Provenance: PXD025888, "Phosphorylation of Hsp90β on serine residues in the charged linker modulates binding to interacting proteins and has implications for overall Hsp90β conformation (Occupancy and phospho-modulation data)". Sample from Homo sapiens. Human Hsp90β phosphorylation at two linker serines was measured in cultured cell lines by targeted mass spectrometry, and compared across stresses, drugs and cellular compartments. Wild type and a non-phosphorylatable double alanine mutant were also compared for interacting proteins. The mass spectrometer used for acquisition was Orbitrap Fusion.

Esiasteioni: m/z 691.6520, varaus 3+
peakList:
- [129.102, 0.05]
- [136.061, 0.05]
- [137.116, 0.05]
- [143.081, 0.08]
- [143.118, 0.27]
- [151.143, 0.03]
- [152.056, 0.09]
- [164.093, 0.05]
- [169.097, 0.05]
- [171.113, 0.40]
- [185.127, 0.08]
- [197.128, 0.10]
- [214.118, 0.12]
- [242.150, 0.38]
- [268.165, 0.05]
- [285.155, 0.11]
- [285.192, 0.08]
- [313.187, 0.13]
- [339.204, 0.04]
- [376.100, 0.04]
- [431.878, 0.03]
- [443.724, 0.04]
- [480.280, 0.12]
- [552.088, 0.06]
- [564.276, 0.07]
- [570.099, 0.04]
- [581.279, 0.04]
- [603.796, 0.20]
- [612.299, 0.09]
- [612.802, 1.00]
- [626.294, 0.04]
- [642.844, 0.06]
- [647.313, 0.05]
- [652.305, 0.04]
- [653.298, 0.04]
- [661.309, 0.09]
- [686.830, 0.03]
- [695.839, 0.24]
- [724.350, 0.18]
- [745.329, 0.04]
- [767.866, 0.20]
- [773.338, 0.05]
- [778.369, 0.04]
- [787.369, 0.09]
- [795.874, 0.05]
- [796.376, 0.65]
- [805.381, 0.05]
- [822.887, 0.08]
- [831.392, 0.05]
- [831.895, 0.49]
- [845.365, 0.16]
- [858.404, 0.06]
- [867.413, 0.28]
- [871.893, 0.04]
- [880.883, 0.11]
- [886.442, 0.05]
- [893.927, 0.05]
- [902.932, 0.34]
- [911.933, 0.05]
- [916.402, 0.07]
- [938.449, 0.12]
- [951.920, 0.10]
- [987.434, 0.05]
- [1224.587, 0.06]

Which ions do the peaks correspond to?
y11++ 612.802; y16-H3PO4++ 796.376; y17-H3PO4++ 831.895; b2 171.113; b3 242.150; y19-H3PO4++ 902.932; y18-H3PO4++ 867.413; a2 143.118; y13-H3PO4++ 695.839; y15-H3PO4++ 767.866; y11-H2O++ 603.796; y14-H3PO4++ 724.350; y16++ 845.365; b4 313.187; y20-H3PO4++ 938.449; internal AAA 214.118; y3 480.280; y17++ 880.883; internal AAAA 285.155; y19++ 951.920; internal AA 143.081; y1 185.127; a4 285.192; y10++ 564.276; y18++ 916.402; y11 1224.587; y12-H3PO4++ 647.313; y20++ 987.434; y14++ 773.338; y7 886.442; y7++ 443.724

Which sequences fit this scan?
VAAAAGSGPS(ph)PPGSPGHDR(+10)ER(+10)
Assignment confidence: firm, 98%

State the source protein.
Phosphatidylinositol 4-kinase type 2-alpha (PI4K2A, Q9BTU6), residues 38 to 58.

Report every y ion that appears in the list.
y1, y3, y7, y10, y11, y14, y16, y17, y18, y19 and y20.

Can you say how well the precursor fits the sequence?
The calculated m/z comes out at 691.6519, for an error of +0.1 ppm.

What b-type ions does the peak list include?
b2, b3 and b4.